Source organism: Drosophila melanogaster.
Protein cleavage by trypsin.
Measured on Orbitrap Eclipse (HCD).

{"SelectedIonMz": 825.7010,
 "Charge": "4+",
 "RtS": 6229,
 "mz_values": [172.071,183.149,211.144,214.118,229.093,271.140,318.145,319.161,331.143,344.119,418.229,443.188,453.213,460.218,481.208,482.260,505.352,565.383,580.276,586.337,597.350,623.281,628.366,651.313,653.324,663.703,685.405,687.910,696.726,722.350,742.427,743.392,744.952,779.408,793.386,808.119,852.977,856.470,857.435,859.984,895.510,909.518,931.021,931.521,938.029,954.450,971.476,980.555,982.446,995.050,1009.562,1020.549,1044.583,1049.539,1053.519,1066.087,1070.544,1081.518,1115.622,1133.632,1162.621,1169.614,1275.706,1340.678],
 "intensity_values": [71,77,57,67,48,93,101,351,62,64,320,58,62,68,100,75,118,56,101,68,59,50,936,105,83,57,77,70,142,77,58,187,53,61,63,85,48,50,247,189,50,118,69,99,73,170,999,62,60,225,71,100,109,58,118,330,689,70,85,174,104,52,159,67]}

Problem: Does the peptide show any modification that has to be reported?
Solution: Yes, the peptide has carbamidomethylation on C16.

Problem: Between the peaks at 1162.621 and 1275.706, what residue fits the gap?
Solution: The gap comes to 113.085. The residue that fits is leucine or isoleucine (L/I), residue mass 113.084.

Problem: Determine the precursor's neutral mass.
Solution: It is 3298.775 Da, since (m/z − 1.00728) × 4 gives that value.

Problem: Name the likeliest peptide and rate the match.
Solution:
1. AAPGYYVAKQIIKLIC[Carbamidomethyl]AVGNVVNNDPIVGDK, very high

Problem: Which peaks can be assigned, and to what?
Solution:
| m/z | ion |
|---|---|
| 319.161 | y3 |
| 418.229 | y4 |
| 628.366 | y6 |
| 743.392 | y7 |
| 857.435 | y8 |
| 971.476 | y9 |
| 1070.544 | y10 |
| 1169.614 | y11 |
| 1340.678 | y13 |
| 460.218 | b5 |
| 623.281 | b6 |
| 722.350 | b7 |
| 793.386 | b8 |
| 1049.539 | b10 |
| 1162.621 | b11 |
| 1275.706 | b12 |
| 895.510 | b16^2+ |
| 931.021 | b17^2+ |
| 980.555 | b18^2+ |
| 1066.087 | b20^2+ |
| 1115.622 | b21^2+ |
| 954.450 | y9-NH3 |
| 1053.519 | y10-NH3 |
| 172.071 | int GN |
| 183.149 | int PI-CO |
| 211.144 | int PI |
| 214.118 | int NV |
| 229.093 | int NN |
| 271.140 | int VGN |
| 318.145 | int PGY |
| 331.143 | int C[Carbamidomethyl]AV |
| 344.119 | int NND |
| 443.188 | int VNND |
| 481.208 | int PGYY |
| 482.260 | int PIVGD |
| 580.276 | int PGYYV |
| 651.313 | int PGYYVA |
| 931.521 | b17^2+ isotope |

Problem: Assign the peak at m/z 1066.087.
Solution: The peak at m/z 1066.087 is the ion b20^2+, which here means the first 20 residues (AAPGYYVAKQIIKLICAVGN), charge 2+.

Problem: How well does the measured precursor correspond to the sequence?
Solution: That is an error of 0.0 ppm, since the calculated m/z is 825.7010.

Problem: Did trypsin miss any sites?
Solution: No cut occurred after K9 and K13, so the count is 2.

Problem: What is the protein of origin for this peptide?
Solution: Glycogen phosphorylase (Glyp, Q9XTL9), residues 610 to 640.